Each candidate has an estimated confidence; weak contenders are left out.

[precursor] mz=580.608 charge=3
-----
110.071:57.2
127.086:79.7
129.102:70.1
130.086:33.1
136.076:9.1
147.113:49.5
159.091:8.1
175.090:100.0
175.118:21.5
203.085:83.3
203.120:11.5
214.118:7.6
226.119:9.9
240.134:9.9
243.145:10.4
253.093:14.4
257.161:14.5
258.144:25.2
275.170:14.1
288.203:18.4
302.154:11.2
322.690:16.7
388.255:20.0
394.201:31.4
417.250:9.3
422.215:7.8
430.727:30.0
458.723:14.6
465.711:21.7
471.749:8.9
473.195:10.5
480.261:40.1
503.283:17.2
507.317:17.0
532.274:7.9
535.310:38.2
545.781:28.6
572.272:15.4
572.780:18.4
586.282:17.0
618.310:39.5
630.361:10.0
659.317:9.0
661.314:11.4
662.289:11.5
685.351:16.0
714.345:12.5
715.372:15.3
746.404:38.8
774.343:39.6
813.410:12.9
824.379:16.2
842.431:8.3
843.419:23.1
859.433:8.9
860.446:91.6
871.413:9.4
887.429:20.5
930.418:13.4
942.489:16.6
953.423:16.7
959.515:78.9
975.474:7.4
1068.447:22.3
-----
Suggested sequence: LRQHHDEYEDEIR, high, 99%
PTMs: none | Chemical formula: C73H110N24O26 | Explained intensity: 27% | Cleavages seen: 9 of 12 | Source protein: Carboxypeptidase D (Cpd, O89001) | Protein positions: 1334-1346 | Taxon: Mus musculus | Precursor neutral mass: 1738.802 Da | Residues whose order the peaks leave open: L1-H4
Fragment assignments:
-----
110.071:57.2 (H immonium)
127.086:79.7 (b2-NH3^2+)
129.102:70.1 (n/a)
130.086:33.1 (n/a)
136.076:9.1 (Y immonium)
147.113:49.5 (n/a)
159.091:8.1 (n/a)
175.090:100.0 (n/a)
175.118:21.5 (y1)
203.085:83.3 (n/a)
203.120:11.5 (n/a)
214.118:7.6 (n/a)
226.119:9.9 (n/a)
240.134:9.9 (n/a)
243.145:10.4 (n/a)
253.093:14.4 (n/a)
257.161:14.5 (n/a)
258.144:25.2 (n/a)
275.170:14.1 (n/a)
288.203:18.4 (y2)
302.154:11.2 (n/a)
322.690:16.7 (n/a)
388.255:20.0 (n/a)
394.201:31.4 (b6^2+)
417.250:9.3 (y3)
422.215:7.8 (n/a)
430.727:30.0 (n/a)
458.723:14.6 (b7^2+)
465.711:21.7 (n/a)
471.749:8.9 (n/a)
473.195:10.5 (n/a)
480.261:40.1 (n/a)
503.283:17.2 (n/a)
507.317:17.0 (a4)
532.274:7.9 (y4)
535.310:38.2 (b4)
545.781:28.6 (n/a)
572.272:15.4 (n/a)
572.780:18.4 (n/a)
586.282:17.0 (n/a)
618.310:39.5 (n/a)
630.361:10.0 (n/a)
659.317:9.0 (n/a)
661.314:11.4 (y5)
662.289:11.5 (b10^2+)
685.351:16.0 (n/a)
714.345:12.5 (n/a)
715.372:15.3 (n/a)
746.404:38.8 (n/a)
774.343:39.6 (b12-H2O^2+)
813.410:12.9 (n/a)
824.379:16.2 (y6)
842.431:8.3 (n/a)
843.419:23.1 (n/a)
859.433:8.9 (n/a)
860.446:91.6 (n/a)
871.413:9.4 (n/a)
887.429:20.5 (n/a)
930.418:13.4 (n/a)
942.489:16.6 (n/a)
953.423:16.7 (y7)
959.515:78.9 (n/a)
975.474:7.4 (n/a)
1068.447:22.3 (y8)
-----

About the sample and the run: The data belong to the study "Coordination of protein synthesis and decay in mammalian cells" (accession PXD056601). Species of origin: Mus musculus. Enzymatic digestion was performed using trypsin. Spectra were recorded on Orbitrap Exploris 480 using HCD fragmentation.